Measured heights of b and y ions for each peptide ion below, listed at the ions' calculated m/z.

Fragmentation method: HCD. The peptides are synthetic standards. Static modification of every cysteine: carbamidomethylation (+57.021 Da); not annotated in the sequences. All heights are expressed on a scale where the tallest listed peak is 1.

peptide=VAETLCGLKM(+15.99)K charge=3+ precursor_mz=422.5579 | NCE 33
147.113[0.44] y1,
171.113[0.79] b2,
294.148[0.42] y2,
376.693[0.40] y6++,
422.243[0.66] y3,
433.235[0.41] y7++,
483.759[0.61] y8++,
535.327[0.12] y4,
548.280[0.32] y9++,
560.280[0.11] b10++,
583.799[0.50] y10++,
592.349[0.62] y5,
752.379[1.00] y6,
865.463[0.40] y7,
966.511[0.31] y8

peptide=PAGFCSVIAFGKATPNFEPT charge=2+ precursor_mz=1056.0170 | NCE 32
120.066[0.08] y1,
169.097[0.15] b2,
217.118[1.00] y2,
226.119[0.30] b3,
346.161[0.03] y3,
373.187[0.32] b4,
493.229[0.01] y4,
531.267[0.04] y10++,
533.218[0.31] b5,
607.272[0.01] y5,
620.250[0.20] b6,
704.325[0.35] y6,
719.318[0.39] b7,
805.373[0.09] y7,
809.906[0.01] b16++,
832.402[0.34] b8,
869.927[0.03] y16++,
883.440[0.05] b17++,
903.439[0.23] b9,
947.961[0.03] b18++,
1004.505[0.05] y9,
1050.508[0.10] b10,
1061.526[0.18] y10,
1107.529[0.03] b11,
1208.595[0.14] y11,
1235.624[0.05] b12,
1279.632[0.22] y12,
1306.661[0.07] b13,
1392.716[0.15] y13,
1407.709[0.17] b14,
1491.784[0.02] y14,
1738.847[0.01] y16

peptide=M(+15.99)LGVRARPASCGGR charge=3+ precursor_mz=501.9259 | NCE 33
175.119[0.41] y1,
261.127[0.16] b2,
289.162[0.07] y3,
352.661[0.24] y7++,
400.732[0.56] b7++,
449.193[0.15] y4,
466.230[0.40] y9++,
536.225[0.25] y5,
607.262[0.16] y6,
622.325[0.19] y12++,
636.819[0.11] b12++,
665.329[0.36] b13++,
678.867[0.06] y13++,
704.314[1.00] y7

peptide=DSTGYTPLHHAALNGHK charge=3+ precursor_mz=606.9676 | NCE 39
147.113[1.00] y1,
203.066[0.13] b2,
284.172[0.12] y2,
341.193[0.10] y3,
455.236[0.08] y4,
492.760[0.11] y9++,
597.828[0.20] y11++,
639.357[0.11] y6,
648.352[0.15] y12++,
710.394[0.16] y7,
847.453[0.20] y8,
984.512[0.07] y9

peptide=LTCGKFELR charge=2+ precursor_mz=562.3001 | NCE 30
175.119[0.35] y1,
215.139[0.28] b2,
288.203[0.14] y2,
417.246[0.05] y3,
455.234[0.95] y7++,
505.758[1.00] y8++,
564.314[0.30] y4,
692.409[0.15] y5,
749.430[0.50] y6,
909.461[0.64] y7,
949.481[0.04] b8,
1010.509[0.12] y8